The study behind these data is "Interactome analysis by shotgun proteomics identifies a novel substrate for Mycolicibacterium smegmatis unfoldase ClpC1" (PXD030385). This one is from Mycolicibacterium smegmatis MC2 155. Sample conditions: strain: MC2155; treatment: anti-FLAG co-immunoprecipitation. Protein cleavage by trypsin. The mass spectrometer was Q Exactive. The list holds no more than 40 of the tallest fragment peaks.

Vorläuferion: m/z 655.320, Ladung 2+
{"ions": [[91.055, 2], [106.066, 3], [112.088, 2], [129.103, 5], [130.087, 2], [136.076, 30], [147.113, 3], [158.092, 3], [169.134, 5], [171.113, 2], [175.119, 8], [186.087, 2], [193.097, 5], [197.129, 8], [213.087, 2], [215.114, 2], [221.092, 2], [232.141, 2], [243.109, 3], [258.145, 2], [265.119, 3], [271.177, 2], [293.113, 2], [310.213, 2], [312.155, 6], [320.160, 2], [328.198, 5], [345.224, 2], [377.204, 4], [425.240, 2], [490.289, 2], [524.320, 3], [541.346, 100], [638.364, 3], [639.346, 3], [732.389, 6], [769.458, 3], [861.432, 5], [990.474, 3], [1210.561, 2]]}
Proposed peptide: VGYEEGGQLTEK
Match confidence: confident, 98%
Modifications: none
Backbone bonds with an ion: 7 of 11
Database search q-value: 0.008
Protein: ATP-dependent Clp protease ATP-binding subunit ClpC1 (clpC1, A0R574)
Location: 602-613
Precursor neutral mass: 1308.625 Da
What each peak is:
y(1): 147.113
y(3): 377.204
y(4): 490.289
y(7): 732.389
y(8): 861.432
y(9): 990.474
y(11): 1210.561
b(3): 320.160
y(1)-17: 130.087
y(2)-18: 258.145
a(2): 129.103
int GGQ: 243.109
immonium Y: 136.076